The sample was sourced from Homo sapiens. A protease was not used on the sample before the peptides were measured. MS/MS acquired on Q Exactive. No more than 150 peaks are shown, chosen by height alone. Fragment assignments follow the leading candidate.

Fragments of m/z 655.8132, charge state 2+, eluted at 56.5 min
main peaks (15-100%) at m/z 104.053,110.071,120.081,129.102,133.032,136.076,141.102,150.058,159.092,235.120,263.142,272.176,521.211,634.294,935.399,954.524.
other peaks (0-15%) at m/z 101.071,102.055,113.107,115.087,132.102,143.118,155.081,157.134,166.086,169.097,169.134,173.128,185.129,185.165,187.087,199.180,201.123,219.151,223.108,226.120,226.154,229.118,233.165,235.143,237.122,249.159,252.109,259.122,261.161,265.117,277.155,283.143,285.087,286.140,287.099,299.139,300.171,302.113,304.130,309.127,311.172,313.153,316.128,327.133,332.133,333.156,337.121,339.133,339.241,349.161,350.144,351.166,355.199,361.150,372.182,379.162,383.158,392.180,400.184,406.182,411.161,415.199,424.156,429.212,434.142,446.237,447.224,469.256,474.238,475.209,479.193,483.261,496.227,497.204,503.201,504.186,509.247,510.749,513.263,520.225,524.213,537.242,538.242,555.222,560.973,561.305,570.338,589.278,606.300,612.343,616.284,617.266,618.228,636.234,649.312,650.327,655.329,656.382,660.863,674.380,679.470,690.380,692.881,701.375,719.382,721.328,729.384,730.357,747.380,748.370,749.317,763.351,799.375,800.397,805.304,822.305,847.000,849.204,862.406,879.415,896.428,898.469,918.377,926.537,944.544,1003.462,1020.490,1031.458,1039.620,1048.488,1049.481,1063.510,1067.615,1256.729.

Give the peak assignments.
y1 +M (150.058), y2 +L (263.142), y7 (799.375), y8 +P (896.428), b2 +IW (300.171), b3 +D (415.199), b5 +PH (649.312), b6 +N (763.351), b8 +GD (935.399), b9 +I (1048.488), b8-NH3 (918.377), b9-NH3 (1031.458), a2 (272.176), a9 (1020.490), int GDI (286.140), int NGD (287.099), int PHN (349.161), int DPH (350.144), int NGDI (400.184), int PHNG (406.182), int HNGD (424.156), int PHNGD (521.211), int PHNGDI (634.294), Imm-M (104.053), Imm-H (110.071), Imm-W (159.092)

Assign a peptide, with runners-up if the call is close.
1. IWDPHNGDILM: 99%

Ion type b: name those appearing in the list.
b2, b3, b5, b6, b8 and b9.